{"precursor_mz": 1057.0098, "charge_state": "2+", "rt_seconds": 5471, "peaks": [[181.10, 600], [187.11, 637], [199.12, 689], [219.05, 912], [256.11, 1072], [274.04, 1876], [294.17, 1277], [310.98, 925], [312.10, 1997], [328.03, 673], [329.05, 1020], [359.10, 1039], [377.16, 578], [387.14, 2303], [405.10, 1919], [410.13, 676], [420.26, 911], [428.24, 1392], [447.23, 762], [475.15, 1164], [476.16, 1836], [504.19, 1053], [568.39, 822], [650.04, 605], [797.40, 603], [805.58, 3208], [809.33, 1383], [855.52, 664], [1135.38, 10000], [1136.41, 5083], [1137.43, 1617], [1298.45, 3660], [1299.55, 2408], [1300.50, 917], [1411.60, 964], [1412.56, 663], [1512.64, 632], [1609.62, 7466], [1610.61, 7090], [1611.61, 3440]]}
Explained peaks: y3 +MNR (420.26); y6 +YLI (809.33); y9 +PND (1135.38); y9^2 (568.39); y10 +Y (1298.45); y10^2 (650.04); y11 +L (1411.60); y12 +T (1512.64); y13 +P (1609.62); y13^2 (805.58); b2 +GE (187.11); b3 +S (274.04); b4 +M (405.10); b5 +V (504.19); b3-H2O (256.11); b4-H2O (387.14); b8-H2O (797.40); a4 (377.16); a5 (476.16); y9+i (1136.41); y10+i (1299.55); y11+i (1412.56); y13+i (1610.61)
Peptide call: GESMVPTLYPNDYLIMNR - almost certain
Theoretical neutral mass: 2112.0020 Da
Mass error: +1.4 ppm
Intensity explained: 74%
Bonds covered: 10 of 17
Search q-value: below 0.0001
Protein's organism: Filifactor alocis
Measured neutral mass: 2112.005 Da
Residues the ladder does not order: G1-E2, P10-D12, Y13-I15, M16-R18

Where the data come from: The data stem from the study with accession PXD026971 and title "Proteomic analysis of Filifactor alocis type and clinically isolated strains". Taxon: Filifactor alocis. The protein sample was treated with trypsin for digestion. Mass spectrometer Orbitrap Fusion, fragmentation HCD. Fragment masses are of low resolution, good to about 0.5 m/z.